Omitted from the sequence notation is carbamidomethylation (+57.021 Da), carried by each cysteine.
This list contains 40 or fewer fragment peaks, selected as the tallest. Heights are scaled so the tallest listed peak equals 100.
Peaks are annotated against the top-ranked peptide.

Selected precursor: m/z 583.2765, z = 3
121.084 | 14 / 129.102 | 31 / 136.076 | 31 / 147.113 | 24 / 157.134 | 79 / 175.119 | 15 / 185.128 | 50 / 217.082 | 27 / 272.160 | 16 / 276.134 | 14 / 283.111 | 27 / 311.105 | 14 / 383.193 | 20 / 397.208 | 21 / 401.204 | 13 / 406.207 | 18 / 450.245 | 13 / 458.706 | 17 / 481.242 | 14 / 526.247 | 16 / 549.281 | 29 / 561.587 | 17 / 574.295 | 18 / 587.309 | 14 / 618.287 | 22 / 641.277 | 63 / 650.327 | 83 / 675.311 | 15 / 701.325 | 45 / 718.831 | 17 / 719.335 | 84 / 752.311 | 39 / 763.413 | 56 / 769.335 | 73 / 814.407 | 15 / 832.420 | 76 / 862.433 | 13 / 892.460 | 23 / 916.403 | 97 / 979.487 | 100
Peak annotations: 147.113 [y(1)+], 397.208 [y(3)+], 526.247 [y(4)+], 641.277 [y(5)+], 769.335 [y(6)+], 916.403 [y(7)+], 458.706 [y(7)++], 406.207 [b(3)+], 618.287 [b(5)+], 719.335 [b(6)+], 832.420 [b(7)+], 979.487 [b(8)+], 129.102 [y(1)-H2O+], 752.311 [y(6)-NH3+], 701.325 [b(6)-H2O+], 814.407 [b(7)-H2O+], 481.242 [b(8)-H2O++], 217.082 [internal DT], 276.134 [internal FQ], 136.076 [Y immonium]
Call: KYNPDTLFQDESYK 0.99
Elemental formula: C79H114N18O27
Theoretical neutral mass: 1746.8101 Da
Bond coverage: 9 of 13
Source protein: Chromodomain-helicase-DNA-binding protein 8 (CHD8, Q9HCK8)
Stretches of unproven order: K1-N3, P4-D5, S12-Y13

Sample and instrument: Organism of origin: Homo sapiens. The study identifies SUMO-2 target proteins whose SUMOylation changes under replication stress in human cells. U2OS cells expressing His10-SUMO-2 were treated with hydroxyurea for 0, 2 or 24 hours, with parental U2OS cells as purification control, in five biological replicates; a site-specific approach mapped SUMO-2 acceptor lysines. Enzymatic digestion was performed using trypsin. Fragmented by HCD.